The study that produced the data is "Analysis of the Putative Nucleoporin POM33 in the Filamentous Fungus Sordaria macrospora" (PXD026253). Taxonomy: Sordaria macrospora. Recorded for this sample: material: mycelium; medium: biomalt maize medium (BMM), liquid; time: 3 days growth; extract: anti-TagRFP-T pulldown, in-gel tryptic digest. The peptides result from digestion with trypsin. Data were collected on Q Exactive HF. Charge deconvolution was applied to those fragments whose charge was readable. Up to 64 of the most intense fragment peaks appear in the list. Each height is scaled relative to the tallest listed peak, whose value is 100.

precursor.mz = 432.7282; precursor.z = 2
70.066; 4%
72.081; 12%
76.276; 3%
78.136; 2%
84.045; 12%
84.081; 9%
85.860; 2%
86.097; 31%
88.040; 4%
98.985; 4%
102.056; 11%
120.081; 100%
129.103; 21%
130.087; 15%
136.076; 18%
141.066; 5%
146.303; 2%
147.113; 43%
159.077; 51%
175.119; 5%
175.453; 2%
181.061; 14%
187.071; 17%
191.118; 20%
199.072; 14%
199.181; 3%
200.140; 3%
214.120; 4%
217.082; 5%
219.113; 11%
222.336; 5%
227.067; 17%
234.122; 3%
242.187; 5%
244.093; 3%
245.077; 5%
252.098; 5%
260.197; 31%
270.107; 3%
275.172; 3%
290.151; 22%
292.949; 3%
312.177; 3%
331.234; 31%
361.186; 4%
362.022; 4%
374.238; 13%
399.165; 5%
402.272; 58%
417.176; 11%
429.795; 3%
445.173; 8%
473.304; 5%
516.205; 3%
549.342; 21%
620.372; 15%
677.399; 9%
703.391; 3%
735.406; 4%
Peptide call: EDAFAALK (0.99)
Modifications: none; Error: +3.4 ppm; Share of listed intensity explained: 77%; Protein match: Superoxide dismutase (SMACR_03915, A0A8S9A464); Location: 237-244; Order not fixed by the main ion series: none
Annotated peaks: 120.08: imm F, 402.27: y4, 159.08: DA-CO internal, 147.11: y1, 331.23: y3, 260.20: y2, 86.10: imm L/I, 290.15: AFA internal, 549.34: y5, 129.10: y1-H2O, 191.12: AF-CO internal, 187.07: DA internal, 227.07: b2-H2O, 130.09: y1-NH3, 620.37: y6, 84.05: imm E-H2O, 219.11: AF internal, 102.06: a1, 84.08: imm K-NH3, 445.17: b4-H2O, 242.19: y2-H2O, 217.08: a2, 245.08: b2, 88.04: imm D, 735.41: y7, 361.19: AFAA internal, 275.17: y5++, 516.21: b5-H2O